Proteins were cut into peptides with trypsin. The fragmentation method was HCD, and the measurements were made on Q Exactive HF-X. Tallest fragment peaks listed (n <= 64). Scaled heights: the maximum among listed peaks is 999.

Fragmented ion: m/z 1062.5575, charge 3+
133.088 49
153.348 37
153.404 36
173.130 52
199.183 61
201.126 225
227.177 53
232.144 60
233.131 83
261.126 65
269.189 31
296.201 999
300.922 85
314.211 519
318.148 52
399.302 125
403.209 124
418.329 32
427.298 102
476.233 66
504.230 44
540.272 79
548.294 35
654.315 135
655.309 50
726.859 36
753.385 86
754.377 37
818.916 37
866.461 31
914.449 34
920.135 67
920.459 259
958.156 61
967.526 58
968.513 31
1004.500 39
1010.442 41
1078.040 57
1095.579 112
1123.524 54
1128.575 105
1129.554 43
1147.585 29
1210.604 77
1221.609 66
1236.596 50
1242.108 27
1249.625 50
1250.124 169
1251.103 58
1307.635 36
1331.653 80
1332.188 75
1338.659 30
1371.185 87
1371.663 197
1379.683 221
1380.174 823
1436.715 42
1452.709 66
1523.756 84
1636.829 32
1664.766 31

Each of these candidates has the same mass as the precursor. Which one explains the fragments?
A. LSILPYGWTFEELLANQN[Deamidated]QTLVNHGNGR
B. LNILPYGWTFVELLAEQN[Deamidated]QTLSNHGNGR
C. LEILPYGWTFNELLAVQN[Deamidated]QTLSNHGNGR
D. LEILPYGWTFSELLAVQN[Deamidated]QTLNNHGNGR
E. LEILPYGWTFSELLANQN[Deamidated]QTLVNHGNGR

A: LSILPYGWTFEELLANQN[Deamidated]QTLVNHGNGR.

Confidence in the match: 98%
Ion assignments: 296.201 = b3-H2O; 1380.174 = y24++; 314.211 = b3; 201.126 = b2; 1371.663 = y24-NH3++; 1250.124 = y22++; 654.315 = y6; 399.302 = a4; 403.209 = y4; 1095.579 = y10; 1128.575 = y20++; 427.298 = b4; 1371.185 = y24-H2O++; 753.385 = y7; 1523.756 = y14; 233.131 = int PY-CO; 1331.653 = y23++; 540.272 = y5; 1210.604 = y11; 1452.709 = y13; 1221.609 = y21++; 261.126 = int PY; 199.183 = int IL-CO; 958.156 = y25+++; 232.144 = y2; 967.526 = y9; 1078.040 = y19++; 227.177 = int IL; 318.148 = int PYG; 173.130 = a2; 504.230 = int PYGW; 1436.715 = b12; 1004.500 = y18++; 818.916 = y15++; 726.859 = y13++; 548.294 = y10++; 1636.829 = y15; 866.461 = y8; 1338.659 = y12